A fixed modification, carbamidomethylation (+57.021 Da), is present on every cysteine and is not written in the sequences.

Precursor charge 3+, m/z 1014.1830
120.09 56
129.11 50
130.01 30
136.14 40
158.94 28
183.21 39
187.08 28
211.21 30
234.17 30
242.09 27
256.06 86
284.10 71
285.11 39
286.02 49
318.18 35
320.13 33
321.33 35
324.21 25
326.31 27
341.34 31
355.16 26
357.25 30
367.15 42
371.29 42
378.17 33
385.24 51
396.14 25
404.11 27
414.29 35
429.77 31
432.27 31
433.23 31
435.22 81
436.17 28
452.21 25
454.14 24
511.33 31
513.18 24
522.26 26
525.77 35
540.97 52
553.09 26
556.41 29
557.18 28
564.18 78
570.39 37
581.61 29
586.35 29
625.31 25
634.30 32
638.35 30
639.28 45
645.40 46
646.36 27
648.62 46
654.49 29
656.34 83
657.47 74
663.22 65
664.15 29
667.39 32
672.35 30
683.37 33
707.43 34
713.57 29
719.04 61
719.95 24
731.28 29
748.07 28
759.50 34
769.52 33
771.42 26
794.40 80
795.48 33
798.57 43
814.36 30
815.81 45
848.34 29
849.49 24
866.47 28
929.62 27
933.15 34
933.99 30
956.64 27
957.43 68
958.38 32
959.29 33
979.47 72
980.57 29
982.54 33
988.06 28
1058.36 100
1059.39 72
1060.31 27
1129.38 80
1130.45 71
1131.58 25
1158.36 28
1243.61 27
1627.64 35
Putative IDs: {"ELKGEVPLIGFSGSPWTLATYMVEGGSSK": "confident"}
PTMs: none; Calculated mass: 3039.5263 Da; Precursor mass error: +0.3 ppm; Intensity explained: 38%; Order not fixed by the main ion series: E1-K3, G4-V6, P7-L8, G10-F11, S12-S14, P15-W16, T17-L18, S28-K29
Peak annotations: 120.09 is immonium F, 129.11 is y1-H2O, 136.14 is immonium Y, 158.94 is immonium W, 234.17 is y2, 321.33 is y3, 371.29 is b3, 378.17 is y4, 435.22 is y5, 436.17 is y5 M+1, 564.18 is y6, 656.34 is b6, 663.22 is y7, 664.15 is y7 M+1, 672.35 is y13^2+, 794.40 is y8, 795.48 is y8 M+1, 814.36 is y15^2+, 848.34 is b8-H2O or y16-H2O^2+, 866.47 is b8, 929.62 is y18^2+, 956.64 is b18^2+, 957.43 is y9, 958.38 is y9 M+1, 979.47 is b9, 980.57 is b9 M+1, 1058.36 is y10, 1059.39 is y10 M+1, 1129.38 is y11, 1130.45 is y11 M+1

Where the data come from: The material is from Salmonella phage SPN3US. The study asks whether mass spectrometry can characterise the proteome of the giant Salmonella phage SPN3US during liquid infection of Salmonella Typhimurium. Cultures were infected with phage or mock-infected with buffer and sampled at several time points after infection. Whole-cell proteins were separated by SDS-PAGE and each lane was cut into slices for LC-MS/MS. Proteins were proteolysed with trypsin. The instrument was Orbitrap Fusion Lumos. MS2 resolution: low (0.5 m/z tolerance).